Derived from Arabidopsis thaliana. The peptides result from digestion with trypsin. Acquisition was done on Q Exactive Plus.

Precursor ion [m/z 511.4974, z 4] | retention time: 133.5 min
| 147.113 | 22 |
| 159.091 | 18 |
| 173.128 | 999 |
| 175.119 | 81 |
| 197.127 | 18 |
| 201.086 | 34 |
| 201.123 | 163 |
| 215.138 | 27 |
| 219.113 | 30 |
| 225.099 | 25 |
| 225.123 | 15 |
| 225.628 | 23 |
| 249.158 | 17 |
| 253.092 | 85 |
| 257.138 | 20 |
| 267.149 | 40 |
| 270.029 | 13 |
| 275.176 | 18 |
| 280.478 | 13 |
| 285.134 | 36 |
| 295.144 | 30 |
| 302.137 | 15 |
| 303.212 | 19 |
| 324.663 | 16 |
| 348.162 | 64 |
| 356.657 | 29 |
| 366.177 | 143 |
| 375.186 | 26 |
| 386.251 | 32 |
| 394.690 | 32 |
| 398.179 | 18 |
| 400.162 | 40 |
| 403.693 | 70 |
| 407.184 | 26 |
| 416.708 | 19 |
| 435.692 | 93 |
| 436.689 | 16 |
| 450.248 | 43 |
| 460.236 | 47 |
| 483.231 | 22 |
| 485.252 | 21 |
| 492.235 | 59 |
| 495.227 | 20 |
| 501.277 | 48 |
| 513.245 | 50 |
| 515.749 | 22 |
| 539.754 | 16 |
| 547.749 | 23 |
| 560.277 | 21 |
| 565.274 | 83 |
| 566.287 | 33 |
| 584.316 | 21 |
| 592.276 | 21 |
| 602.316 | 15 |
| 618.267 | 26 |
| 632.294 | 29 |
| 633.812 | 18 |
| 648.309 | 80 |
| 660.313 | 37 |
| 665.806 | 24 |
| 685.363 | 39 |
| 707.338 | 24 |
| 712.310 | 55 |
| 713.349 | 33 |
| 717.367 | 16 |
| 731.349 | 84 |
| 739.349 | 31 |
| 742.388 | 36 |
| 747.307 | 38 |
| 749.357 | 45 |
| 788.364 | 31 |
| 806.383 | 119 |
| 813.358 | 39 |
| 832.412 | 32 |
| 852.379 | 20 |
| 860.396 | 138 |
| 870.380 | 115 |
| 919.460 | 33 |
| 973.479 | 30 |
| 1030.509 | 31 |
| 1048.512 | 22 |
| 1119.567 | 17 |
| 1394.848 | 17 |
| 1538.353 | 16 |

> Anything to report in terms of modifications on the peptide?
Yes, it bears oxidation on M13 and oxidation on M15.

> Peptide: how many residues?
It contains 17 residues.

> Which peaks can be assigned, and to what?
175.12 (y1) | 303.21 (y2) | 450.25 (y3) | 225.63 (y3²⁺) | 565.27 (y4) | 712.31 (y5) | 356.66 (y5²⁺) | 813.36 (y6) | 407.18 (y6²⁺) | 870.38 (y7) | 435.69 (y7²⁺) | 492.24 (y8²⁺) | 592.28 (y10²⁺) | 665.81 (y11²⁺) | 739.35 (y12²⁺) | 201.12 (b2) | 566.29 (b5) | 713.35 (b6) | 386.25 (y3-CH4SO) | 501.28 (y4-CH4SO) | 648.31 (y5-CH4SO) | 749.36 (y6-CH4SO) | 375.19 (y6-CH4SO²⁺) | 398.18 (y6-H2O²⁺) | 806.38 (y7-CH4SO) | 852.38 (y7-H2O) | 403.69 (y7-CH4SO²⁺) | 919.46 (y8-CH4SO) | 460.24 (y8-CH4SO²⁺) | 483.23 (y8-H2O²⁺) | 1048.51 (y9-CH4SO) | 547.75 (y9-H2O²⁺) | 560.28 (y10-CH4SO²⁺) | 633.81 (y11-CH4SO²⁺) | 788.36 (b14-H2O²⁺) | 173.13 (a2) | 685.36 (a6) | 201.09 (int AE) | 219.11 (int FA) | 225.10 (int DH-CO) | 253.09 (int DH) | 257.14 (int HF-CO) | 267.15 (int FF-CO) | 285.13 (int HF) | 295.14 (int FF) | 366.18 (int LDH) | 400.16 (int DHF) | 513.25 (int LDHF)

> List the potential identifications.
SLLDHFFAELGTM[Oxidation]DM[Oxidation]KR (0.99)

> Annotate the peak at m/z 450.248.
m/z 450.248, ion y3, the last 3 residues (MKR), charge 1+.

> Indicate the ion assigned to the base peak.
m/z 173.128 represents a2, namely the first 2 residues (SL), charge 1+, minus CO.

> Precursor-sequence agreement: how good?
We calculate m/z 511.4973, so the error is +0.2 ppm.

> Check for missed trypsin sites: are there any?
1 in total, after K16.